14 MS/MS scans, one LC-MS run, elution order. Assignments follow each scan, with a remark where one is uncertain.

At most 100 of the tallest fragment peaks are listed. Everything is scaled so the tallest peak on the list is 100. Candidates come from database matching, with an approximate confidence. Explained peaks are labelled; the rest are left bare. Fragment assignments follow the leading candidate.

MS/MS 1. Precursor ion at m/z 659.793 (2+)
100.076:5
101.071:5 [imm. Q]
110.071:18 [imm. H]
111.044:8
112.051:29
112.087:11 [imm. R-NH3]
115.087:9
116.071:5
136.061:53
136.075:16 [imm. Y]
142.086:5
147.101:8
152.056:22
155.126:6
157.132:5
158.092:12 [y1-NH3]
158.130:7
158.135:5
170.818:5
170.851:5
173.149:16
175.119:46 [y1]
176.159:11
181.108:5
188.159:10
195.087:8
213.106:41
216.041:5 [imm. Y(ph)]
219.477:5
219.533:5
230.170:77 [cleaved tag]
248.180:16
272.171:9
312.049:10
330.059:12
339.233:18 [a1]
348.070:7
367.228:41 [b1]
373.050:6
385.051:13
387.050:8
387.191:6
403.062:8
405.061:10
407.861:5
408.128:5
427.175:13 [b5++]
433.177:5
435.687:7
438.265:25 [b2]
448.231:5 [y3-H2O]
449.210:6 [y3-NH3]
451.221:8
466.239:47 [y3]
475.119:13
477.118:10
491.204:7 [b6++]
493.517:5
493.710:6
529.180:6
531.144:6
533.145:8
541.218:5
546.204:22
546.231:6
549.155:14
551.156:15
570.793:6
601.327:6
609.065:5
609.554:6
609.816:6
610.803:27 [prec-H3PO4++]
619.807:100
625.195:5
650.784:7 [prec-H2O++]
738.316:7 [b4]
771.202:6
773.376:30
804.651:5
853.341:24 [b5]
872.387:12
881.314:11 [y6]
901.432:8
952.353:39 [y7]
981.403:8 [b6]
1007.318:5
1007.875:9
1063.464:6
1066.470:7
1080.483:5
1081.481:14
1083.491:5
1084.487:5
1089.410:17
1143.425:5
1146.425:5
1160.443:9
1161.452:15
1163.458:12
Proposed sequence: [TMT6plex]-HAY[Phospho]GDQYR
Assignment confidence: fair, 70%
Runners-up: [TMT6plex]-HAYGDQY[Phospho]R - speculative, 30%
Same sequence; the site is what is uncertain.
Species: Homo sapiens

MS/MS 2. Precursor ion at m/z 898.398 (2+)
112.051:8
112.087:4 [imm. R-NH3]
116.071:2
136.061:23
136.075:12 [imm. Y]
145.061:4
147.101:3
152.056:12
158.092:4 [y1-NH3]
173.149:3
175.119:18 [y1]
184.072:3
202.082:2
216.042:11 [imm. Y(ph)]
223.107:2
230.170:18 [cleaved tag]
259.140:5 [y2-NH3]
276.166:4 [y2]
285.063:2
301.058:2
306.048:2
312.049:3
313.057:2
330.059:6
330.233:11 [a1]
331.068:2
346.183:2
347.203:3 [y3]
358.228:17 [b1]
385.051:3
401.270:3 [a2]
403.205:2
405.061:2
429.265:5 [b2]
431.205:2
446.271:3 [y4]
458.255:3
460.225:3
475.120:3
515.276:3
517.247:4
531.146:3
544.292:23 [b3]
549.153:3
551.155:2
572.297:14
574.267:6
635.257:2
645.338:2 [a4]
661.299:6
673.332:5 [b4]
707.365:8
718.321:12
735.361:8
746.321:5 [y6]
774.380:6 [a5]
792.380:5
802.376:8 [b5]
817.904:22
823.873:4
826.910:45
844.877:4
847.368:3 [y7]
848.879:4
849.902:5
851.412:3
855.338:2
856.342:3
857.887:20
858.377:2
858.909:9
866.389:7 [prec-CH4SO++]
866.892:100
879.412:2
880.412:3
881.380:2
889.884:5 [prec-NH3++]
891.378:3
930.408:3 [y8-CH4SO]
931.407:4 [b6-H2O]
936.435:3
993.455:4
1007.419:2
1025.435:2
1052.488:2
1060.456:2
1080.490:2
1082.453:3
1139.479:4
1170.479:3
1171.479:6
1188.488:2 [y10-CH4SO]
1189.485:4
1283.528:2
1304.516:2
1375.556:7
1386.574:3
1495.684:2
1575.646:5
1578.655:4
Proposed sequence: [TMT6plex]-QADEEM[Oxidation]TGY[Phospho]VATR
Assignment confidence: good, 90%
Monoisotopic mass: 1794.7698 Da
Intensity explained: 29%
Cleavages seen: 11 of 12
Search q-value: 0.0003
Species: Homo sapiens

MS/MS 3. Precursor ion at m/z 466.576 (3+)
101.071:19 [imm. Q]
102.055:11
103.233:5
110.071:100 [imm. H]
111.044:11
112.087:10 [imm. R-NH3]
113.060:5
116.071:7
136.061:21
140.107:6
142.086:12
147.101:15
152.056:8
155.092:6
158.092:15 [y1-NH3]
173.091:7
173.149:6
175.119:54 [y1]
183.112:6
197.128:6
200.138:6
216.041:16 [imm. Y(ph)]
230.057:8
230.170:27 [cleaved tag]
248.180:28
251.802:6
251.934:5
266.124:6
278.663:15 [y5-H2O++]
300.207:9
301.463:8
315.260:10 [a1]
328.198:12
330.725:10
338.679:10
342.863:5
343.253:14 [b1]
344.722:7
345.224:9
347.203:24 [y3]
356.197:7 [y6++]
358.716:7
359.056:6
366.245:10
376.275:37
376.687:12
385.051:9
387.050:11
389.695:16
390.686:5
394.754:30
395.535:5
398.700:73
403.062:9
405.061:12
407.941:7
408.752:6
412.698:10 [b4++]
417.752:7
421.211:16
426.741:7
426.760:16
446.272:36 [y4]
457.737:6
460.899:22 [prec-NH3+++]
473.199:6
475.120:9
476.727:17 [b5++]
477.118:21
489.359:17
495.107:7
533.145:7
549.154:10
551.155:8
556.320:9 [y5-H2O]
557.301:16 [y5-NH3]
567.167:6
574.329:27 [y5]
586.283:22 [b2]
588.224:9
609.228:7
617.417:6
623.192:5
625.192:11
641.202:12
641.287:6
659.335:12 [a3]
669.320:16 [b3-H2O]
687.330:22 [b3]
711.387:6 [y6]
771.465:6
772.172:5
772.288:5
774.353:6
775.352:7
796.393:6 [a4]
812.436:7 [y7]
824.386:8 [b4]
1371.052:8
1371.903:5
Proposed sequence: [TMT6plex]-LY[Phospho]THQVATR
Assignment confidence: firm, 99%
Monoisotopic mass: 1396.7067 Da
Intensity explained: 42%
Cleavages seen: 7 of 8
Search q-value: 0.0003
Species: Homo sapiens

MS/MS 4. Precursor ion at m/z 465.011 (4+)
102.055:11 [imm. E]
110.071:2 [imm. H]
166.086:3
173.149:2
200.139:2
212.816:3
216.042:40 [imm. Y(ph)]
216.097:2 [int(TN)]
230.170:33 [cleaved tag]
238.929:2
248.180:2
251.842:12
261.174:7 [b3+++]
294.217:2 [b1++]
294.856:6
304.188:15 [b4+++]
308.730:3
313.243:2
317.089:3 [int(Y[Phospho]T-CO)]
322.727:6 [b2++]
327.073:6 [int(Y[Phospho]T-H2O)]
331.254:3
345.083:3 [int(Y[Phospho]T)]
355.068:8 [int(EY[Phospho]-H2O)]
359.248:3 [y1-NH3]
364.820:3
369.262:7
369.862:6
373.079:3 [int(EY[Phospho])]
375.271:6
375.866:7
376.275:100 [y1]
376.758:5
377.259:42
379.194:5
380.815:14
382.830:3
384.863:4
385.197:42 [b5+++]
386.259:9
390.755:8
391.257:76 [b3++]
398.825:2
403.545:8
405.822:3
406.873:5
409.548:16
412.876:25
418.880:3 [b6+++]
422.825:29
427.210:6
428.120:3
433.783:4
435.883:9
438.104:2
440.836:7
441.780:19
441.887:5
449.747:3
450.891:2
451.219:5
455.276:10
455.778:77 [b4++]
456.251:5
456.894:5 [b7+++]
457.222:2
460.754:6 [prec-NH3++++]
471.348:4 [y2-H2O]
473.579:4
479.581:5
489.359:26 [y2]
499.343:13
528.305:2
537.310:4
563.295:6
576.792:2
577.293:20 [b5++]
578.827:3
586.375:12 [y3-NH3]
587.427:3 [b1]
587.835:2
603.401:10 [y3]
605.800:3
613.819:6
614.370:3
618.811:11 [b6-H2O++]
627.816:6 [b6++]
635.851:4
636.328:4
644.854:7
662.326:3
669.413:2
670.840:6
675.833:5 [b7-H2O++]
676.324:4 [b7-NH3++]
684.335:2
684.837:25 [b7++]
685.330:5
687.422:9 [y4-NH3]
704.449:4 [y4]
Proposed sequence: [TMT6plex]-K[TMT6plex]GHEY[Phospho]TNIK[TMT6plex]
Assignment confidence: firm, 99%
Monoisotopic mass: 1856.0166 Da
Intensity explained: 59%
Cleavages seen: 8 of 8
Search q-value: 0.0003
Species: Homo sapiens

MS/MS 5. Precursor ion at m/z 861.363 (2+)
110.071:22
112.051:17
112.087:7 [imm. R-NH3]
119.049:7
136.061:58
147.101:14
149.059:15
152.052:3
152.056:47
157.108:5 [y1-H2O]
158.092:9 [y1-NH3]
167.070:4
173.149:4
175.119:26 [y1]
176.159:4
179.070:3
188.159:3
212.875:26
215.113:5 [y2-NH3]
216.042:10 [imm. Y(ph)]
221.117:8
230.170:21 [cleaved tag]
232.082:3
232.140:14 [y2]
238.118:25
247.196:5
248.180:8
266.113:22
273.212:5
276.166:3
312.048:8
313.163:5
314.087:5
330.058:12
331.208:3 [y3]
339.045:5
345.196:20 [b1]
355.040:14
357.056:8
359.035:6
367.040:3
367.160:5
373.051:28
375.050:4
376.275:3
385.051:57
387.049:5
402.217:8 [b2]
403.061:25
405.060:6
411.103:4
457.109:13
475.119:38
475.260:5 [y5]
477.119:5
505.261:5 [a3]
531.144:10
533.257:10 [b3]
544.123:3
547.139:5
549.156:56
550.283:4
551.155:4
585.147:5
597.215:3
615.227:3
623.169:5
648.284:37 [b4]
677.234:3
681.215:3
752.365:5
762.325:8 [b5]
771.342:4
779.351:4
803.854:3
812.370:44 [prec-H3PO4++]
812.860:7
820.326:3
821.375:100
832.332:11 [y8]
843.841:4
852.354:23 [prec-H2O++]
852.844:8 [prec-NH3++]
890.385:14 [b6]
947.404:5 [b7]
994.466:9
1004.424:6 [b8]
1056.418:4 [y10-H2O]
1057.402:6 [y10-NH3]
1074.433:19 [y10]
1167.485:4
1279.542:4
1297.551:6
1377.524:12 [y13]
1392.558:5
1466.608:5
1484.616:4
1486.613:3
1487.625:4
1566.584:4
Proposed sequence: [TMT6plex]-DGMDNQGGY[Phospho]GSVGR
Assignment confidence: good, 95%
Monoisotopic mass: 1720.7079 Da
Intensity explained: 29%
Cleavages seen: 12 of 13
Species: Homo sapiens

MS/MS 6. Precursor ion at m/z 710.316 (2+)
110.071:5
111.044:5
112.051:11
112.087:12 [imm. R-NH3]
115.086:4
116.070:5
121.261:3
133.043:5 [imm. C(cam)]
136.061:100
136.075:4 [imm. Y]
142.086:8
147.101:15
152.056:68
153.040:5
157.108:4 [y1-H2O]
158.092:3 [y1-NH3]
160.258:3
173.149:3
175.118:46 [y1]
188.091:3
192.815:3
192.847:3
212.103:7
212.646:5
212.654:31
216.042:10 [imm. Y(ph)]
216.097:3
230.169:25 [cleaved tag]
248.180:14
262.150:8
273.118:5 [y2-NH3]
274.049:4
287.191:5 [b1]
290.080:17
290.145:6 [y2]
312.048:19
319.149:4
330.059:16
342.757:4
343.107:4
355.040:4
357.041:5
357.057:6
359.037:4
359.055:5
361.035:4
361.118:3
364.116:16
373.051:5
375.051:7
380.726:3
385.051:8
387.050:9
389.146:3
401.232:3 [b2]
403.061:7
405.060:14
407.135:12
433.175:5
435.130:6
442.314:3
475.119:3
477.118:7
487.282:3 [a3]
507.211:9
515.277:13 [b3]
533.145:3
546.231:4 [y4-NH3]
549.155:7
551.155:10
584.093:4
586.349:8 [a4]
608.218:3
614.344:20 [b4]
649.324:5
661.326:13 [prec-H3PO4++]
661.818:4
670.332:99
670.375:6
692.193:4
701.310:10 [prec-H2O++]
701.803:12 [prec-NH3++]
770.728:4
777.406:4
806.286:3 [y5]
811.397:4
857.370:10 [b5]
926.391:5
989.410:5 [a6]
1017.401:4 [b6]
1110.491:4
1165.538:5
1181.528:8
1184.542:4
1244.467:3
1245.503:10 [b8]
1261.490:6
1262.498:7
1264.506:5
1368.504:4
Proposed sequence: [TMT6plex]-GNNVY[Phospho]C[Carbamidomethyl]LDR
Assignment confidence: firm, 99%
Monoisotopic mass: 1418.6217 Da
Intensity explained: 25%
Cleavages seen: 8 of 8
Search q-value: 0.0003
Species: Homo sapiens

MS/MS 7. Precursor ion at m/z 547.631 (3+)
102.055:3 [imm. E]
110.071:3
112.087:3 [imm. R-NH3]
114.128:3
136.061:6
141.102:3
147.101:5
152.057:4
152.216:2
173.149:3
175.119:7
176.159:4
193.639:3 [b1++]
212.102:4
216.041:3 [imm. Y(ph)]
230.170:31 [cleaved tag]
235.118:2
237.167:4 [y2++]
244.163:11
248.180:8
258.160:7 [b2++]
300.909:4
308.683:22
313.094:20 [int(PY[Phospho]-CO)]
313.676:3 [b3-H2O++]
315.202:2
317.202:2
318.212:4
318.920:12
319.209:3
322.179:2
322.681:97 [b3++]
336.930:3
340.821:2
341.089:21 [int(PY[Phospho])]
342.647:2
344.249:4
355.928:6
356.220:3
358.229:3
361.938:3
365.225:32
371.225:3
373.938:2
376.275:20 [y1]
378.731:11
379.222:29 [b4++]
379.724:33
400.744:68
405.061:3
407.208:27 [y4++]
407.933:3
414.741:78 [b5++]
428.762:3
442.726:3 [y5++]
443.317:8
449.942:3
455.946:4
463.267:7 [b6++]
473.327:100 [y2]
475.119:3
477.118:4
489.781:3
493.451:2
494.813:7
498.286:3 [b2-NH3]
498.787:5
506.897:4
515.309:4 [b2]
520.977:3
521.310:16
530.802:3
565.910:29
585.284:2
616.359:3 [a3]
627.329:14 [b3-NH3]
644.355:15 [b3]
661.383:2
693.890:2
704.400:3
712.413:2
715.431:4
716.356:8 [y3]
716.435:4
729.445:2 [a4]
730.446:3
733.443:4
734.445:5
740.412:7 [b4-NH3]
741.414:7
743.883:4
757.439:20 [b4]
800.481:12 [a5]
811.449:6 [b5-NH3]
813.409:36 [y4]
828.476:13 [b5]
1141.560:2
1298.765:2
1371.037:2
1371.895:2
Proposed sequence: [TMT6plex]-REELAPY[Phospho]PK[TMT6plex]
Assignment confidence: firm, 99%
Monoisotopic mass: 1639.8741 Da
Intensity explained: 57%
Cleavages seen: 8 of 8
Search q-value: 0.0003
Species: Homo sapiens

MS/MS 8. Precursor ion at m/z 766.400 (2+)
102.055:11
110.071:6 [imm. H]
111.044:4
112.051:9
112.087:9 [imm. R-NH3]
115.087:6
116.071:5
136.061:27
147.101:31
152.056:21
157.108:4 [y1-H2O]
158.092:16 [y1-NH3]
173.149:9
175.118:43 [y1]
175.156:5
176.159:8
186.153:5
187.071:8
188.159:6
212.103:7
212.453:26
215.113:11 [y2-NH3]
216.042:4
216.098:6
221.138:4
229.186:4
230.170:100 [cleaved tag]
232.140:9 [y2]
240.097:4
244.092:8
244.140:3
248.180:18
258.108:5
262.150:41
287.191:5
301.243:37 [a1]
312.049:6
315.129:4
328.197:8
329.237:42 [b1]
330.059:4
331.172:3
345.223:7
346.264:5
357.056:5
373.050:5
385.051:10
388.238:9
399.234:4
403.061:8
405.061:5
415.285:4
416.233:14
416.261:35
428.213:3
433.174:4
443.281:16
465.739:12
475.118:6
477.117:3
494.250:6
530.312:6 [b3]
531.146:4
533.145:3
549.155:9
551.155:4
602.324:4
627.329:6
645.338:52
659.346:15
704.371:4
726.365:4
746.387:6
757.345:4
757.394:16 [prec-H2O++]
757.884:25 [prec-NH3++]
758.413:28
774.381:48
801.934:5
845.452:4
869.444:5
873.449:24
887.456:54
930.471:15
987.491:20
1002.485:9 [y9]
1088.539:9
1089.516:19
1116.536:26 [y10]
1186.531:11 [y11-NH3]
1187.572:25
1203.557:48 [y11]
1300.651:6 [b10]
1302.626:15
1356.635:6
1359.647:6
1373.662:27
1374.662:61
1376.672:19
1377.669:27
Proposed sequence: [TMT6plex]-VSNMFNLHAGGR
Assignment confidence: good, 90%
Monoisotopic mass: 1530.7928 Da
Intensity explained: 30%
Cleavages seen: 5 of 11
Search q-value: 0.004
Species: Homo sapiens

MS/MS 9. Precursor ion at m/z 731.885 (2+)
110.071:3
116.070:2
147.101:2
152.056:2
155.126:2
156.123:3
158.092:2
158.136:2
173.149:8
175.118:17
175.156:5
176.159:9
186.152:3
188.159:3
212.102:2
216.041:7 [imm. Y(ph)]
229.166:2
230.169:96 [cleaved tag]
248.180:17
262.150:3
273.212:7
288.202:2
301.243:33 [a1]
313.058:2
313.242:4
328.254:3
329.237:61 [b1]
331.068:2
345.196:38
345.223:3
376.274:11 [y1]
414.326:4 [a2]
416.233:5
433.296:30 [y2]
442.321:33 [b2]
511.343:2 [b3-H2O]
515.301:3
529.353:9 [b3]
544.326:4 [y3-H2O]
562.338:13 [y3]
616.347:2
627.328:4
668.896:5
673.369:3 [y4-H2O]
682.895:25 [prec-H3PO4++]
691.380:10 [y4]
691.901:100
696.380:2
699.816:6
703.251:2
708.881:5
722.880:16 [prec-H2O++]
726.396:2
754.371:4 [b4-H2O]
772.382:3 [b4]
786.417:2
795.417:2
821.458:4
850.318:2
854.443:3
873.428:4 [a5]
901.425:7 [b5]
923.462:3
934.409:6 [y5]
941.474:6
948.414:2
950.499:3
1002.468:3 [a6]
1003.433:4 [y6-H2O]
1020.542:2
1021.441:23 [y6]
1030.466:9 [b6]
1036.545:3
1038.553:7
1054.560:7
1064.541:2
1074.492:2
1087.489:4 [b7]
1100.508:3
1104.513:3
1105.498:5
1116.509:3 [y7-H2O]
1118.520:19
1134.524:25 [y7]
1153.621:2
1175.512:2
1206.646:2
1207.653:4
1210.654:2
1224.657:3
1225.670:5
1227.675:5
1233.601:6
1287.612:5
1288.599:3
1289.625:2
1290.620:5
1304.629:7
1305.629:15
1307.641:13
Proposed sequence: [TMT6plex]-VISY[Phospho]EEGK[TMT6plex]
Assignment confidence: firm, 99%
Monoisotopic mass: 1461.7522 Da
Intensity explained: 50%
Cleavages seen: 7 of 7
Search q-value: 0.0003
Species: Homo sapiens

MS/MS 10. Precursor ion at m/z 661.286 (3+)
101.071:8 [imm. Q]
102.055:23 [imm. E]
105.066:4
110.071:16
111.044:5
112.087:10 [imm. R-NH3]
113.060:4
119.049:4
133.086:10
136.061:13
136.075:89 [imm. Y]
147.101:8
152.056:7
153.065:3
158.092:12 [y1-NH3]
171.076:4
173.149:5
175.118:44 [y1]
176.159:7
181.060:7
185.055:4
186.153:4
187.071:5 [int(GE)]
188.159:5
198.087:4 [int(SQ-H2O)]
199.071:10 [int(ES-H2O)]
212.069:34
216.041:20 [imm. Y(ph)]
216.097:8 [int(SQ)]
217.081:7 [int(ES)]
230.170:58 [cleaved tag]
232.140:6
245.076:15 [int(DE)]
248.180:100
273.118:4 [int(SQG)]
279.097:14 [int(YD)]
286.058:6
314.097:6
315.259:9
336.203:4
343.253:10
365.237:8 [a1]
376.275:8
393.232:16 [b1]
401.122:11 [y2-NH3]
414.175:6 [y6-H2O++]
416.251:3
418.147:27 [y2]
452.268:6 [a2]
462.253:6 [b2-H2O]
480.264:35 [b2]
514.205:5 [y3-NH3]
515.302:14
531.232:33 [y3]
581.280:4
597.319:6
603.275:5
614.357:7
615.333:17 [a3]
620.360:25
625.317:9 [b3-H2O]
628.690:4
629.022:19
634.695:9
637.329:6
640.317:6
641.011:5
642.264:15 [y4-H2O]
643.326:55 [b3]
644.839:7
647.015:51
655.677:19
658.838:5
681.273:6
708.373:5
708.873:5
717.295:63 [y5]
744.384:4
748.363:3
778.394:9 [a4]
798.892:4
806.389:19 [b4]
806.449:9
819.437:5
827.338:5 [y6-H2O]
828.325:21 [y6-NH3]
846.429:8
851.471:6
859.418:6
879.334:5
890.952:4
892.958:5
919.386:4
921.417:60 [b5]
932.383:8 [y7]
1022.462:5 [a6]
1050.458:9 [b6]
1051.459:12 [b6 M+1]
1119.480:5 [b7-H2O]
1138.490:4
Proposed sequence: [TMT6plex]-YSYYDESQGEIY[Phospho]R
Assignment confidence: firm, 99%
Monoisotopic mass: 1980.8345 Da
Intensity explained: 58%
Cleavages seen: 10 of 12
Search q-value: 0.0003
Species: Homo sapiens

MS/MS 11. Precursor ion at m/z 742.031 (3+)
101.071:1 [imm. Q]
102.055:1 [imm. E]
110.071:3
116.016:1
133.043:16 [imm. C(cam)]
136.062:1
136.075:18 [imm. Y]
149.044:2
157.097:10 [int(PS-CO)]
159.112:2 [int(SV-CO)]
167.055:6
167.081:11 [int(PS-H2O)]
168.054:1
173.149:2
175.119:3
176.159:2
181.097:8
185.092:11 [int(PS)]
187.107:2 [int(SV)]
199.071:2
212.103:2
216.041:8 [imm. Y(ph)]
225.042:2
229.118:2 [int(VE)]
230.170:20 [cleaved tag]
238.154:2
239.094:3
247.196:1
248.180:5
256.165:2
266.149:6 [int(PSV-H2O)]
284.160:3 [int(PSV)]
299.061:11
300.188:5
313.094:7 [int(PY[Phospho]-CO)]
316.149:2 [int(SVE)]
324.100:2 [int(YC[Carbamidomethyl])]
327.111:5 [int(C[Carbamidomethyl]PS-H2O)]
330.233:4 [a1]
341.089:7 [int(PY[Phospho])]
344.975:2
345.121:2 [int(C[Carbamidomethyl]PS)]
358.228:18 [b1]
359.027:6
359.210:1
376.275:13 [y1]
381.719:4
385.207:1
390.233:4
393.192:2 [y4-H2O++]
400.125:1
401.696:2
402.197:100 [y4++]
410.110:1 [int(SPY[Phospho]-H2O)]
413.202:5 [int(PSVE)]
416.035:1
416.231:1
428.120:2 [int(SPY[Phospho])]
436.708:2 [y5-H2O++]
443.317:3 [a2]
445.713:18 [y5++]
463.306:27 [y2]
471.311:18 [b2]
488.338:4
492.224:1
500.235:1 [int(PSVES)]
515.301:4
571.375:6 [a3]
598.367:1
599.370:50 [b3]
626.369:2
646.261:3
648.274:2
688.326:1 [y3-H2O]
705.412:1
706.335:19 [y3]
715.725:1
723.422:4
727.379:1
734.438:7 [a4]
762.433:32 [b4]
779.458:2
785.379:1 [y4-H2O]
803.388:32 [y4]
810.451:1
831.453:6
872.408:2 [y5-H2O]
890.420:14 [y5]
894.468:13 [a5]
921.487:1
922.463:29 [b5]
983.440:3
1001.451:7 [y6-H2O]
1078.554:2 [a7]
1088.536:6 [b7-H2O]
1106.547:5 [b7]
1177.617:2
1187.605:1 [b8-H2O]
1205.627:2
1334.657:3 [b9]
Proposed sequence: [TMT6plex]-QLQYC[Carbamidomethyl]PSVESPY[Phospho]SK[TMT6plex]
Assignment confidence: firm, 99%
Monoisotopic mass: 2223.0689 Da
Intensity explained: 82%
Cleavages seen: 11 of 13
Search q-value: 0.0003
Species: Homo sapiens

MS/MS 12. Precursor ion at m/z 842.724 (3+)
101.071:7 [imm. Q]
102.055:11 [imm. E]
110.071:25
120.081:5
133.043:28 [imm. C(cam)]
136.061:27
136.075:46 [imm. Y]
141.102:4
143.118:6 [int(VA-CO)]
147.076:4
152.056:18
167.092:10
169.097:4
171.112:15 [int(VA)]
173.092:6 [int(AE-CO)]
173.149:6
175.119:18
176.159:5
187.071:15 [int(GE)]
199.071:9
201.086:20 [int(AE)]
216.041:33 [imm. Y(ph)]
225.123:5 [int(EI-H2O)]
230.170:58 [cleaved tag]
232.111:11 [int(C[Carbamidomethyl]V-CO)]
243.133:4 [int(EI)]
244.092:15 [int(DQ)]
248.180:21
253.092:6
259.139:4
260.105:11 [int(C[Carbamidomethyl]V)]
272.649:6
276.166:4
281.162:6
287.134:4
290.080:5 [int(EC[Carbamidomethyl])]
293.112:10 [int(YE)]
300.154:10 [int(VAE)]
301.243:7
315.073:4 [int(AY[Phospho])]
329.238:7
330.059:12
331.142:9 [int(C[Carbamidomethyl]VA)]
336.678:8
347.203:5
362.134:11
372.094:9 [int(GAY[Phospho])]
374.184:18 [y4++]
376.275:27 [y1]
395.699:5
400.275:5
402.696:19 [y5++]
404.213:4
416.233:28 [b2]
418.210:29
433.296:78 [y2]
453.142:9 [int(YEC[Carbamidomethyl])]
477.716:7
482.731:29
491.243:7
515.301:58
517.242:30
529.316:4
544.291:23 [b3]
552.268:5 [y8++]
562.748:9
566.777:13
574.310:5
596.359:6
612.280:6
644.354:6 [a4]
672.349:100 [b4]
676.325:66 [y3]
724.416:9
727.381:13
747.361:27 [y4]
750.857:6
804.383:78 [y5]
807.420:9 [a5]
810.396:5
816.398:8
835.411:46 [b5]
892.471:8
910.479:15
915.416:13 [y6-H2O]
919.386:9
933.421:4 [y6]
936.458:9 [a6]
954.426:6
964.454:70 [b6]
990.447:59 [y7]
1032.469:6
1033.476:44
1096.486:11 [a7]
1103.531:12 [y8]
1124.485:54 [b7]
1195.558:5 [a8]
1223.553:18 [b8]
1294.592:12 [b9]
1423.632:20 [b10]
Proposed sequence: [TMT6plex]-ADQQYEC[Carbamidomethyl]VAEIGEGAY[Phospho]GK[TMT6plex]
Assignment confidence: firm, 99%
Monoisotopic mass: 2525.1551 Da
Intensity explained: 67%
Cleavages seen: 16 of 17
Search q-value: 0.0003
Species: Homo sapiens

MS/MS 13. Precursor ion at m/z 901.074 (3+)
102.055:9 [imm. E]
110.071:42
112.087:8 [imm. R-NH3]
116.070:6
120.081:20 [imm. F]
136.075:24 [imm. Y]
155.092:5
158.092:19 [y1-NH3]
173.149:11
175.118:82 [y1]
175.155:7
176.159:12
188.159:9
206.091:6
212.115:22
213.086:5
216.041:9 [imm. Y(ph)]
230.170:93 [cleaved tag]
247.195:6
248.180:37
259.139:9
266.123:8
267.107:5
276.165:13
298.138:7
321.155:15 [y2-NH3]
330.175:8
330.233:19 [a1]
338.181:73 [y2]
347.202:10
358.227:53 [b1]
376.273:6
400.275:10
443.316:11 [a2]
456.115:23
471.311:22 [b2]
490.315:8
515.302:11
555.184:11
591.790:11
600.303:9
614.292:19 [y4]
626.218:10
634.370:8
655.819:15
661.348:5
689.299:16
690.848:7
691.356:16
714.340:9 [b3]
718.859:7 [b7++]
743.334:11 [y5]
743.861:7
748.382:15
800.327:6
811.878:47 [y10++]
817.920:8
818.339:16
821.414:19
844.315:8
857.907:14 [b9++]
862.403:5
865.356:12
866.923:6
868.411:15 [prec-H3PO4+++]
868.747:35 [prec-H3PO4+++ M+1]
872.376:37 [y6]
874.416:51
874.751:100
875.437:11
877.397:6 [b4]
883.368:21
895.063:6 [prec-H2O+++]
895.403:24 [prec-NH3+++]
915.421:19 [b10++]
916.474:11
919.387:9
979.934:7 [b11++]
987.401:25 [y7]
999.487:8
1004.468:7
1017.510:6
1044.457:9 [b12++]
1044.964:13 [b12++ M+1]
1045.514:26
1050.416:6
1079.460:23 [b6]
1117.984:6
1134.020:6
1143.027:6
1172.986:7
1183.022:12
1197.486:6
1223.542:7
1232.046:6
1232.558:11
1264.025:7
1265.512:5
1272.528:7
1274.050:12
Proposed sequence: [TMT6plex]-QIY[Phospho]YSDK[TMT6plex]YDDEEFEYR
Assignment confidence: tentative, 55%
Runners-up: [TMT6plex]-QIYY[Phospho]SDK[TMT6plex]YDDEEFEYR - tentative, 45%
Same sequence; the site is what is uncertain.
Species: Homo sapiens

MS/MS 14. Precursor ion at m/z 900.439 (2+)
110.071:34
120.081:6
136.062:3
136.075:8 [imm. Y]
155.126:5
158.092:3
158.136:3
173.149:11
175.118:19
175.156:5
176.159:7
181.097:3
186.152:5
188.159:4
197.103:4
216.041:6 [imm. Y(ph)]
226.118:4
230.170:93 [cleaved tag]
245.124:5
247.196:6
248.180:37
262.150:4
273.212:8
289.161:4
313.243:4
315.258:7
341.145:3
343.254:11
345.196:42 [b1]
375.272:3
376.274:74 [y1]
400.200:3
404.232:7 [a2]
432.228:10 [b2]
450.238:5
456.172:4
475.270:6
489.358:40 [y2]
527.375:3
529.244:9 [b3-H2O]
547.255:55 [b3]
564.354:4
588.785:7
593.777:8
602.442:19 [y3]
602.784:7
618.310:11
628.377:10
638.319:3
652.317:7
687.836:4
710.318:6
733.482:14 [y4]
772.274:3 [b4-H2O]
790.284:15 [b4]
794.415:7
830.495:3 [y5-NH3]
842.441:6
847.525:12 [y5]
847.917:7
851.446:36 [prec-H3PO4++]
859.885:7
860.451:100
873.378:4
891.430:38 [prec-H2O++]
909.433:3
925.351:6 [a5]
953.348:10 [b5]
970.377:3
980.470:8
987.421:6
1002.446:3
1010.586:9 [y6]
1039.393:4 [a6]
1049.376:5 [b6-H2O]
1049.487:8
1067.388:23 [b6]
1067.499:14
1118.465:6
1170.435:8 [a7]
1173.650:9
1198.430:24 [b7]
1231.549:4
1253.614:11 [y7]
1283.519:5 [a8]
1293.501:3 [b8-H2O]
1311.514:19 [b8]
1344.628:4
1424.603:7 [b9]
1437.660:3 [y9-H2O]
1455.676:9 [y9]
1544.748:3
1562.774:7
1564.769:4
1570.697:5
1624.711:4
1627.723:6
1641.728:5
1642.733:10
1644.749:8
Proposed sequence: [TMT6plex]-DSDY[Phospho]YNMLLK[TMT6plex]
Assignment confidence: firm, 99%
Monoisotopic mass: 1798.8618 Da
Intensity explained: 54%
Cleavages seen: 9 of 9
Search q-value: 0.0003
Species: Homo sapiens

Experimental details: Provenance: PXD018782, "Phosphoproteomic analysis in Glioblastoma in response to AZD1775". The sample comes from Homo sapiens. Conditions of this sample: strain: patient-derived xenograft line GBM12; material: glioblastoma xenograft tumour tissue; health: glioblastoma; method: TMT10plex labelling. Peptides were generated by digestion with trypsin. MS2 fragmentation method: HCD.